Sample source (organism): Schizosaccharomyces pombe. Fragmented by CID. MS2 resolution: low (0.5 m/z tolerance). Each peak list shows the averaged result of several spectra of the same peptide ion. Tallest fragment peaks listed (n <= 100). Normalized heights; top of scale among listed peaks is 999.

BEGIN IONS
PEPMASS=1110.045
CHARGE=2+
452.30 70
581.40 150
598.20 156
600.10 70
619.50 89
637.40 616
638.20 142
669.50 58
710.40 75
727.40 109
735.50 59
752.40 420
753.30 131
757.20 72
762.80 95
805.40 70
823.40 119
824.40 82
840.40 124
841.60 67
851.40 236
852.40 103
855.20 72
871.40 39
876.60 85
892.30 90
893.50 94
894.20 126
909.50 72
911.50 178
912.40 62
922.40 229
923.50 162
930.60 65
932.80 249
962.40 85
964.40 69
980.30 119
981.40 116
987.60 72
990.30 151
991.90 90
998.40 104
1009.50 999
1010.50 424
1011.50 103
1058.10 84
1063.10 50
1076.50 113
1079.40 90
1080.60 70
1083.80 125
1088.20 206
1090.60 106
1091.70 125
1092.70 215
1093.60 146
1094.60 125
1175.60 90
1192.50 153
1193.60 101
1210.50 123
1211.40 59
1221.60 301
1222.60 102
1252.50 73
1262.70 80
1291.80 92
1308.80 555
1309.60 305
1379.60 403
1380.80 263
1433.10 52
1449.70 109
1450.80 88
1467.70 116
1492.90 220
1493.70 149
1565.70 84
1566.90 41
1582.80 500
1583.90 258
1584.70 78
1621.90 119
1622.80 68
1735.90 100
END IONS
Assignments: {"y4": 452.30, "b5-NH3": 581.40, "b5": 598.20, "y6": 637.40, "b6-NH3": 710.40, "b6": 727.40, "y7-NH3": 735.50, "y7": 752.40, "y7 iso1": 753.30, "b7-NH3": 823.40, "b7-NH3 iso1": 824.40, "b7": 840.40, "b7 iso1": 841.60, "y8": 851.40, "y8 iso1": 852.40, "b8-H2O": 893.50, "b8": 911.50, "b8 iso1": 912.40, "y9": 922.40, "y9 iso1": 923.50, "y18^2": 932.80, "y19^2": 990.30, "b9": 998.40, "y10": 1009.50, "y10 iso1": 1010.50, "y11-H2O": 1090.60, "b11-H2O": 1192.50, "b11": 1210.50, "b11 iso1": 1211.40, "y12": 1221.60, "y12 iso1": 1222.60, "y13": 1308.80, "y14": 1379.60, "b14-H2O": 1449.70, "b14-H2O iso1": 1450.80, "b14": 1467.70, "y15": 1492.90, "b15-NH3": 1565.70, "b15": 1582.80, "b15 iso1": 1583.90, "y16": 1621.90, "y16 iso1": 1622.80, "y17": 1735.90}
Possible sequences:
#1 E(pyro)EDKNELASIVSAVDANFSAK - 0.99
Modified residues: cyclisation to pyroglutamate on E1; Molecular formula: C95H151N25O36; Monoisotopic mass: 2218.0754 Da; Share of listed intensity explained: 66%; Bond coverage: 14 of 20; From protein: Large ribosomal subunit protein eL8 (rpl8, O13672)